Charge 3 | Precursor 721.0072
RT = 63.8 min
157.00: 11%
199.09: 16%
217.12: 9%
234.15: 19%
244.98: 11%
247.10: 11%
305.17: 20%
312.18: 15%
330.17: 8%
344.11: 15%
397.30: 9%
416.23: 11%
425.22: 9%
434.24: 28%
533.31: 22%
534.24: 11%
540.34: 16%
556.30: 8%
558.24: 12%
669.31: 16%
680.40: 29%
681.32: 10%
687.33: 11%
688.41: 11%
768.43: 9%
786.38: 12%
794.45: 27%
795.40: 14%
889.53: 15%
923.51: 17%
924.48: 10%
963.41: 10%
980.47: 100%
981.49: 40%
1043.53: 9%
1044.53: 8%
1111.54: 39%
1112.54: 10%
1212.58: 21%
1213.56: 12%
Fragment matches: y2 +SK at 234.15; y3 +A at 305.17; y4 +E at 434.24; y5 +V at 533.31; y6 +F at 680.40; y7 +N at 794.45; y8 +E at 923.51; y9 +G at 980.47; y10 +M at 1111.54; y10(2+) at 556.30; y11 +T at 1212.58; b2 +ES at 217.12; b3 +L at 330.17; b5 +LD at 558.24; b6 +E at 687.33; b7 +V at 786.38; y4-18 at 416.23; y9-17 at 963.41; b2-18 at 199.09; b3-18 at 312.18; b4-18 at 425.22; b5-18 at 540.34; b6-18 at 669.31; b7-18 at 768.43; y6 M+1 at 681.32; y7 M+1 at 795.40; y8 M+1 at 924.48; y9 M+1 at 981.49; y10 M+1 at 1112.54; y11 M+1 at 1213.56
Hits:
1. ESLLDEVYTMGENFVEASK [0.99]
Modified residues: none; Molecular formula: C94H145N21O35S; Theoretical neutral mass: 2159.9933 Da; Mass error: +3.0 ppm; Share of listed intensity explained: 84%; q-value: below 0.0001; From protein: 5-formaminoimidazole-4-carboxamide-1-(beta)-D-ribofuranosyl 5'-monophosphate synthetase (purP, A9A1D3); Residues: 245-263; Organism: Nitrosopumilus maritimus; Neutral mass: 2160.000 Da; Order taken from the database: E1-S2, L4-D5, S18-K19

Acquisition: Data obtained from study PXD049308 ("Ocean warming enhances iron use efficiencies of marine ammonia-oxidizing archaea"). Sample species: Nitrosopumilus maritimus SCM1. Sample conditions: strain: SCM1; material: whole cells; medium: trace metal clean medium with 1 mM ammonia. Proteolysis: trypsin. Mass spectrometer: Orbitrap Fusion. Fragments were measured at unit resolution, so match them within 0.5 m/z.